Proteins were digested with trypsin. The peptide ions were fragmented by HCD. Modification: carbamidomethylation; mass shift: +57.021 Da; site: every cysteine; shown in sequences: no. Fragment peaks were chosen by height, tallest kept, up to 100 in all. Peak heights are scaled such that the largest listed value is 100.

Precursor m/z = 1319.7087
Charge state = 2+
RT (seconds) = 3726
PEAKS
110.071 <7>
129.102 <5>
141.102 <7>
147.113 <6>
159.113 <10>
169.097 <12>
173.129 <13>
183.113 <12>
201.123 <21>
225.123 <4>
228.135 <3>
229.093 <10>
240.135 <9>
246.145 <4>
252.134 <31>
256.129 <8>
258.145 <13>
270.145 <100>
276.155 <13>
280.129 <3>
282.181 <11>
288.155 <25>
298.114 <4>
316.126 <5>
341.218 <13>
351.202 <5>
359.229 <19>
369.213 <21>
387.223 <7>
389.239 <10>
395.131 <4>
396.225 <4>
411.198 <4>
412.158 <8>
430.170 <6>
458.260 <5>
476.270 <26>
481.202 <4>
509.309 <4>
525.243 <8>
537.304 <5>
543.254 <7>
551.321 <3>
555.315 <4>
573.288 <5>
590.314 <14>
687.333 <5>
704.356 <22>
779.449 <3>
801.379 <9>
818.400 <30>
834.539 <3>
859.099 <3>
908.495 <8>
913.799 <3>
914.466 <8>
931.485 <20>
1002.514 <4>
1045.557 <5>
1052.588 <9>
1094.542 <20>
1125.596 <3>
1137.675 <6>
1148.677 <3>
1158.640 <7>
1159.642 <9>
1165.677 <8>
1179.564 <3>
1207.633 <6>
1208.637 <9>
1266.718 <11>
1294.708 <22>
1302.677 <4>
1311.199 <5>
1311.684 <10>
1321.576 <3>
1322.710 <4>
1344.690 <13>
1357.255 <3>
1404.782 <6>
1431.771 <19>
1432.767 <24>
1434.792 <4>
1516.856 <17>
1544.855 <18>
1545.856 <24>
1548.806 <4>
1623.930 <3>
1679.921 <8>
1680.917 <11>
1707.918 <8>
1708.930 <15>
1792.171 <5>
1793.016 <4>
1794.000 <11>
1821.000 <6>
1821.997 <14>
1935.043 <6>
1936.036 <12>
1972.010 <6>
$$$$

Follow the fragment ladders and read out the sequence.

The precursor at m/z 1319.7087 with charge 2+ has a neutral mass of 2637.403 Da.

Stepping through the y ions from the C-terminus, beginning from water plus a proton (19.018):
y1 147.113: +128.095 = K
y2 276.155: +129.042 = E
y3 389.239: +113.084 = L/I
y4 476.270: +87.031 = S
y5 590.314: +114.044 = N
y6 704.356: +114.042 = N
y7 818.400: +114.044 = N
y8 931.485: +113.085 = L/I
y9 1094.542: +163.057 = Y
y10 1207.633: +113.091 = L/I
y11 1344.690: +137.057 = H
MH+ exceeds the last y ion by 1293.72, corresponding to an unread stretch

With a proton (1.007) as the starting point, the b ladder from the N-terminus reads:
b2 201.123: +200.116 = a gap, perhaps L/I + S, or T + V
b3 288.155: +87.032 = S
b4 387.223: +99.068 = V
b6 555.315: +168.092 = a gap, perhaps A + P
b 1052.588: +497.273 = an unread stretch
b 1165.677: +113.089 = L/I
b 1294.708: +129.031 = E
b 1431.771: +137.063 = H
b 1544.855: +113.084 = L/I
b 1707.918: +163.063 = Y
b 1821.000: +113.082 = L/I
b 1935.043: +114.043 = N

Combined: [200.116 Da]SV[168.092 Da][497.273 Da]LEHLYLNNNSLEK. These steps give only the mass of each gap. L = Leu or Ile.

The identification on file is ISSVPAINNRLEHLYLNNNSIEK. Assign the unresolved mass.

Gap 200.116 -> IS (200.116)
Gap 168.092 -> PA (168.090)
Gap 497.273 -> INNR (497.271)
The whole peptide comes to 2637.387 Da, against 2637.403 measured.

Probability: 99%
Labelled peaks:
imm(H)	110.07
y1-H2O	129.10
internal PA-CO	141.10
y1	147.11
internal PA	169.10
a2	173.13
b2-H2O	183.11
b2	201.12
internal IN	228.14
internal NN	229.09
y2-H2O	258.15
b3-H2O	270.15
y2	276.16
internal PAI	282.18
b3	288.16
internal NNS-H2O	298.11
internal NNS	316.13
a4	359.23
b4-H2O	369.21
b4	387.22
y3	389.24
internal PAIN	396.23
internal NNNS	430.17
y4-H2O	458.26
y4	476.27
b6-H2O	537.30
internal EHLY	543.25
b6	555.32
y5-NH3	573.29
y5	590.31
y6-NH3	687.33
y6	704.36
y7-NH3	801.38
y7	818.40
y8-NH3	914.47
y8	931.49
b10	1052.59
y9	1094.54
a11	1137.68
b11	1165.68
y10	1207.63
y10 M+1	1208.64
a12	1266.72
b12	1294.71
p-NH3²⁺	1311.20
y11	1344.69
b13	1431.77
b13 M+1	1432.77
a14	1516.86
b14	1544.86
b14 M+1	1545.86
a15	1679.92
a15 M+1	1680.92
b15	1707.92
b15 M+1	1708.93
a16	1793.02
b16	1821.00
b17	1935.04
b17 M+1	1936.04